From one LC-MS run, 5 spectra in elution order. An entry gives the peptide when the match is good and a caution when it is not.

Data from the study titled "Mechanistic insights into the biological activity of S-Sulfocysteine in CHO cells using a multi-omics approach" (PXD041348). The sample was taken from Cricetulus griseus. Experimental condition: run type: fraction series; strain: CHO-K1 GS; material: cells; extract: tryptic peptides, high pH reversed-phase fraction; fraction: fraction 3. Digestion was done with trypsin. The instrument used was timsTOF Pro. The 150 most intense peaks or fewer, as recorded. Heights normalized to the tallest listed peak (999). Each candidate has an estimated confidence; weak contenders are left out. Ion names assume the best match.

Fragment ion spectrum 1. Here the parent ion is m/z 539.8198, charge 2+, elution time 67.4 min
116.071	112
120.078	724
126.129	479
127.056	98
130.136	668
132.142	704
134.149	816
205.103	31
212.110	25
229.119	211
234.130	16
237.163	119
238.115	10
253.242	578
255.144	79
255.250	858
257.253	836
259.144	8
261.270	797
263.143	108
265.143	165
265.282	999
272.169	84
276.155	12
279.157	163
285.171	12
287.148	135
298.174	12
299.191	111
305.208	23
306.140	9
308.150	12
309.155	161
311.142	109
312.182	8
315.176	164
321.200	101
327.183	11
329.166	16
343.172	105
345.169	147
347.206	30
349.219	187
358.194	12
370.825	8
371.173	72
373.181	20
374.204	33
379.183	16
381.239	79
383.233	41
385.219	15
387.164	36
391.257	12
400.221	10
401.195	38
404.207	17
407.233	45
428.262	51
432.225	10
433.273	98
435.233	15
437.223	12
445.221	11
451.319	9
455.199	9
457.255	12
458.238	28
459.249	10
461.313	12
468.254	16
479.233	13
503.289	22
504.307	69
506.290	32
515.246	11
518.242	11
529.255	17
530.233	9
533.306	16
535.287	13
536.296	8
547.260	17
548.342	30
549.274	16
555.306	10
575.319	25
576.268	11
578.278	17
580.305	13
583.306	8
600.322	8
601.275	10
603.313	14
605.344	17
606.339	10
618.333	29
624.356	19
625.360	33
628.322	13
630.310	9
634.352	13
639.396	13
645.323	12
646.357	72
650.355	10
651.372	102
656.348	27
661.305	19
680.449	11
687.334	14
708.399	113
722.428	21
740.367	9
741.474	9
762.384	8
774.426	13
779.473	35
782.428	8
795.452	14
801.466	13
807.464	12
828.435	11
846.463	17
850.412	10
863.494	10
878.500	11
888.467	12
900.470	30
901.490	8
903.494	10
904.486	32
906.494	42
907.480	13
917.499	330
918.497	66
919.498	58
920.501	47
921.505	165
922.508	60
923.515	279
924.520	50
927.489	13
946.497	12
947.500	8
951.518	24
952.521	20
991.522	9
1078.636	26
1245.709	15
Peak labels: 272.17 = y2 +PR, 428.26 = y4 +GV, 575.32 = y5 +F, 646.36 = y6 +A, 433.27 = b1 +[TMTpro]-Q, 504.31 = b2 +A, 651.37 = b3 +F, 708.40 = b4 +G, 807.46 = b5 +V, 255.14 = y2-NH3, 315.18 = y6-NH3++, 634.35 = b3-NH3, 779.47 = a5, 120.08 = imm. F, 126.13 = reporter, 130.14 = reporter, 132.14 = reporter, 134.15 = reporter
Matches:
  [TMTpro]-QAFGVPR (very low, 35%)

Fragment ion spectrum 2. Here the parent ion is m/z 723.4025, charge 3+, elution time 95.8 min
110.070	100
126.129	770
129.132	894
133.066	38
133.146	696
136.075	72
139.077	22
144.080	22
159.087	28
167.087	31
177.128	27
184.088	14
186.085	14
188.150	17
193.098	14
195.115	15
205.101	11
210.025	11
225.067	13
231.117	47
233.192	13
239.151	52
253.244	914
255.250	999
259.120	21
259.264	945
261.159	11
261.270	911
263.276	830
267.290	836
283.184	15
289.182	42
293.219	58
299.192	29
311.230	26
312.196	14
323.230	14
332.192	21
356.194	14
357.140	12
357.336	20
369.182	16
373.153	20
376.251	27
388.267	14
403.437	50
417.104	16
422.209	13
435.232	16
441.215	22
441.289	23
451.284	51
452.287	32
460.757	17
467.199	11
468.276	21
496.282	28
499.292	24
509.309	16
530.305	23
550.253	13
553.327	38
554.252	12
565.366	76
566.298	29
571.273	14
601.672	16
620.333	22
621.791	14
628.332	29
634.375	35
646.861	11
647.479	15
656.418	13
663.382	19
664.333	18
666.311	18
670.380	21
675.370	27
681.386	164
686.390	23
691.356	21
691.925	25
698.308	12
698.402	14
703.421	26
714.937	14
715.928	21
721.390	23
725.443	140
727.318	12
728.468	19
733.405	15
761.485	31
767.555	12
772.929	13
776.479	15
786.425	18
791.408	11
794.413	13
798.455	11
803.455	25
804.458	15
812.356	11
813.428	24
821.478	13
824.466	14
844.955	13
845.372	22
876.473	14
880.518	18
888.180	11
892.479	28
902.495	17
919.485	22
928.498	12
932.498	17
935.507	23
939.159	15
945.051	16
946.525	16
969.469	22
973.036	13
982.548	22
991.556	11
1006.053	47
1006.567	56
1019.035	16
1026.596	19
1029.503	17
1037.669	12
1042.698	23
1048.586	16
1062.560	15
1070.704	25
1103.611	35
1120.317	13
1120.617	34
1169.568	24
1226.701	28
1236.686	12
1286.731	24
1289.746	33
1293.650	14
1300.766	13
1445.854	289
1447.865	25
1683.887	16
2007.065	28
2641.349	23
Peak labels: 565.37 = y2 +NK[TMTpro], 283.18 = y2++, 821.48 = y4 +QQ, 935.51 = y5 +N, 1048.59 = y6 +L, 553.33 = b2 +[TMTpro]-FT, 681.39 = b3 +Q, 892.48 = b5 +PN, 991.56 = b6 +V, 1120.62 = b7 +E, 663.38 = b3-H2O, 126.13 = reporter, 129.13 = reporter, 133.15 = reporter
Matches:
  [TMTpro]-FTQPNVELNQQNK[TMTpro] (very low, 30%)

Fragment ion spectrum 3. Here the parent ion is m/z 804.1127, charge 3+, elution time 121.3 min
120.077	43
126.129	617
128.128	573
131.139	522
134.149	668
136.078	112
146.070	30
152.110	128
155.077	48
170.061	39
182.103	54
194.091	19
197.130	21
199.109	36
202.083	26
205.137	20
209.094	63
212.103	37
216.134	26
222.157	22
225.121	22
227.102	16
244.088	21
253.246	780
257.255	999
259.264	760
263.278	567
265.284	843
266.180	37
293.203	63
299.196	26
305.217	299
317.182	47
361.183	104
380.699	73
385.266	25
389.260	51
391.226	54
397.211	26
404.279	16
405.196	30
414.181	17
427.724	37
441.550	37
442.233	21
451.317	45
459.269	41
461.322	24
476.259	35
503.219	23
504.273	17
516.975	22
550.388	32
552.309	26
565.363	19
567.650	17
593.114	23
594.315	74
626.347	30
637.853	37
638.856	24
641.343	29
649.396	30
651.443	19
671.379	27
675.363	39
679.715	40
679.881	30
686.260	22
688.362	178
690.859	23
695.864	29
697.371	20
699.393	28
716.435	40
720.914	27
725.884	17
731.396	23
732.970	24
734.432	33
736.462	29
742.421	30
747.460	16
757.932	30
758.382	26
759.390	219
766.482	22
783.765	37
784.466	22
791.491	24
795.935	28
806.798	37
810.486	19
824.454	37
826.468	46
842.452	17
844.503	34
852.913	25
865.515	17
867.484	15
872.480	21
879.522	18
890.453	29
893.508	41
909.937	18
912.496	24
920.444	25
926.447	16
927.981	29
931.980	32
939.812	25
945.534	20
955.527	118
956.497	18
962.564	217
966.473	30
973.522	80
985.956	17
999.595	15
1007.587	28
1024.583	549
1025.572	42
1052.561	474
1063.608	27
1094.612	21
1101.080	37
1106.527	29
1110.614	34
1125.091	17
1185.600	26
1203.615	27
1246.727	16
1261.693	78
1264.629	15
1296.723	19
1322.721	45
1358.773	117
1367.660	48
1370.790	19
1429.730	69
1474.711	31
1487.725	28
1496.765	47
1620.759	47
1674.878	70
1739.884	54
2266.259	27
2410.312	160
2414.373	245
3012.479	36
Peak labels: 451.32 = y1 +K[TMTpro], 550.39 = y2 +V, 736.46 = y3 +W, 865.52 = y4 +E, 962.56 = y5 +P, 1063.61 = y6 +T, 1261.69 = y8 +PT, 1358.77 = y9 +P, 679.88 = y9++, 826.47 = y12++ +LT[Dehydrated]P, 688.36 = b4, 759.39 = b5 +A, 872.48 = b6 +L, 955.53 = b7 +T[Dehydrated], 1052.56 = b8 +P, 1674.88 = b14, 945.53 = y5-NH3, 671.38 = y9-NH3++, 731.40 = a5, 2410.31 = p, 126.13 = reporter, 128.13 = reporter, 131.14 = reporter, 134.15 = reporter
Matches:
  [TMTpro]-DGPNALT[Dehydrated]PPPTTPEWVK[TMTpro] (low, 45%)

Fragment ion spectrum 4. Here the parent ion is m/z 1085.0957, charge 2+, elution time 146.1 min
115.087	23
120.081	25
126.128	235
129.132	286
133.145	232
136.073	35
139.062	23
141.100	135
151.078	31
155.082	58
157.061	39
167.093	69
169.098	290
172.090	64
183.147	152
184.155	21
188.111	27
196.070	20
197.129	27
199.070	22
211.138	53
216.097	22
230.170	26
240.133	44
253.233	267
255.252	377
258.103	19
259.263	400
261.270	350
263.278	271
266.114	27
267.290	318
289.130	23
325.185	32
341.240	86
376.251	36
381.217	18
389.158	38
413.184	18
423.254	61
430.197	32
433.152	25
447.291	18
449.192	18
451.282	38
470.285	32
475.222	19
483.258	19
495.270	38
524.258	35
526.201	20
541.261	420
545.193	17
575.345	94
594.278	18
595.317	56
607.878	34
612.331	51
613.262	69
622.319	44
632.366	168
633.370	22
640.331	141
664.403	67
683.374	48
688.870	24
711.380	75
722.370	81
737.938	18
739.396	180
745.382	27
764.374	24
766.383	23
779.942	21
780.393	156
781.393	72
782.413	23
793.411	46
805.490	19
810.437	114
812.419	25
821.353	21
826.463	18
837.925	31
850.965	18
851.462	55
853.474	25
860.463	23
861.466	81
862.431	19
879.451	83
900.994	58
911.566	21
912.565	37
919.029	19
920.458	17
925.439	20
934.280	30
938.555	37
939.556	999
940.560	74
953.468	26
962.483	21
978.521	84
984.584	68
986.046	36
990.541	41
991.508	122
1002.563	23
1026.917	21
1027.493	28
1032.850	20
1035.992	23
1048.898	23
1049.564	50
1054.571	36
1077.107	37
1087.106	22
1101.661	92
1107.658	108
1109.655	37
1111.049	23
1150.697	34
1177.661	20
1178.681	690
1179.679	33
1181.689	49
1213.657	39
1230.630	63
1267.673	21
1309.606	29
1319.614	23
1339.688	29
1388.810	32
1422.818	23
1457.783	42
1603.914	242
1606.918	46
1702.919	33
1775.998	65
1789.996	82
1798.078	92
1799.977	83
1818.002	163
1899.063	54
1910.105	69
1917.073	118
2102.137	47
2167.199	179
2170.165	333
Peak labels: 991.51 = y9, 1230.63 = y12 +PAA, 376.25 = b1 +[TMTpro]-A, 447.29 = b2 +A, 575.35 = b3 +Q, 632.37 = b4 +G, 939.56 = b7 +PPL, 1178.68 = b10 +PAA, 1388.81 = b12 +PL, 1603.91 = b14 +NT, 1818.00 = b16 +DV, 1917.07 = b17 +V, 1799.98 = b16-H2O, 1899.06 = b17-H2O, 911.57 = a7, 240.13 = internal PAA, 325.19 = internal PLN, 541.26 = internal PLNTD, 640.33 = internal PLNTDV, 136.07 = imm. Y, 126.13 = reporter, 129.13 = reporter, 133.15 = reporter, 633.37 = b4 isotope, 940.56 = b7 isotope, 1179.68 = b10 isotope
Matches:
  [TMTpro]-AAQGPPLPAAPLNTDVVAY (very high, 99%)
Molecular formula: C93[13C]7H158N22[15N]2O29
Order not shown by the fragments: P5-L7, P8-A10, P11-L12, N13-T14, D15-V16, A18-Y19

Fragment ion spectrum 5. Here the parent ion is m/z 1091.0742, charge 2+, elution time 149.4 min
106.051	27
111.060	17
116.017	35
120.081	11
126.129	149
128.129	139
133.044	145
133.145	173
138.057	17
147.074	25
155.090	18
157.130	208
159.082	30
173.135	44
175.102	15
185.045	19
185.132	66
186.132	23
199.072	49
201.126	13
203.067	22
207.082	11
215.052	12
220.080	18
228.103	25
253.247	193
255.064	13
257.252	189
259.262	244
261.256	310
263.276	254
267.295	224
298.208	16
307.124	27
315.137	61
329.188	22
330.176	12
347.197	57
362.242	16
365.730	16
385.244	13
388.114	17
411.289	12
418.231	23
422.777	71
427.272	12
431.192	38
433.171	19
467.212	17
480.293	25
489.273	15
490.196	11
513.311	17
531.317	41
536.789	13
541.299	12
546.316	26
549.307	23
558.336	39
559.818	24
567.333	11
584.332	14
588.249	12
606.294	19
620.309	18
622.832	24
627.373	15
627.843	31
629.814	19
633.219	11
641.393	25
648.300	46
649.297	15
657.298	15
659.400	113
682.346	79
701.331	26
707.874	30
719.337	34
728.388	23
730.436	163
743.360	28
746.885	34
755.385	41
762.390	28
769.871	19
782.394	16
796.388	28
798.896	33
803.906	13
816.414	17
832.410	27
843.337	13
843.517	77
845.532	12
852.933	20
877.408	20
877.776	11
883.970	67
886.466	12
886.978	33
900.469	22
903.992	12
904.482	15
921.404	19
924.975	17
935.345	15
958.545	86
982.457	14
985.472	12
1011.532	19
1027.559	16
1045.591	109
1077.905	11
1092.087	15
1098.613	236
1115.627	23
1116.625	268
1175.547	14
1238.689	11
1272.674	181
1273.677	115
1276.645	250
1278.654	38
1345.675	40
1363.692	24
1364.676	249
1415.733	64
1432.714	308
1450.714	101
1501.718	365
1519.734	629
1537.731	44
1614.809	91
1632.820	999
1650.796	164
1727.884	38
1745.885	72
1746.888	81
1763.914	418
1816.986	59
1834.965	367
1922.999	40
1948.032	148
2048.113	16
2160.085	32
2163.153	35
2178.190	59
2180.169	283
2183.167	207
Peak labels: 106.05 = y1 +S, 347.20 = y3 +LQ, 418.23 = y4 +A, 531.32 = y5 +L, 362.24 = b1 +[TMTpro]-G, 546.32 = b3 +PS, 659.40 = b4 +I, 730.44 = b5 +A, 843.52 = b6 +L, 958.55 = b7 +D, 1045.59 = b8 +S, 1116.63 = b9 +A, 1276.65 = b10 +C[Carbamidomethyl], 1363.69 = b11 +S, 1450.71 = b12 +S, 1537.73 = b13 +S, 1763.91 = b15 +LL, 1834.97 = b16 +A, 1948.03 = b17 +L, 329.19 = y3-H2O, 513.31 = y5-H2O, 627.37 = y6-NH3, 641.39 = b4-H2O, 1027.56 = b8-H2O, 1098.61 = b9-H2O, 1345.68 = b11-H2O, 1432.71 = b12-H2O, 1519.73 = b13-H2O, 1632.82 = b14-H2O, 1745.89 = b15-H2O, 203.07 = internal DS, 385.24 = internal SIAL, 133.04 = imm. C(cam), 126.13 = reporter, 128.13 = reporter, 133.15 = reporter, 1746.89 = b15-H2O isotope
Matches:
  [TMTpro]-GPSIALDSAC[Carbamidomethyl]SSSLLALQS (very high, 99%)
Molecular formula: C86[13C]7H158N22[15N]2O33S
Order not shown by the fragments: P2-S3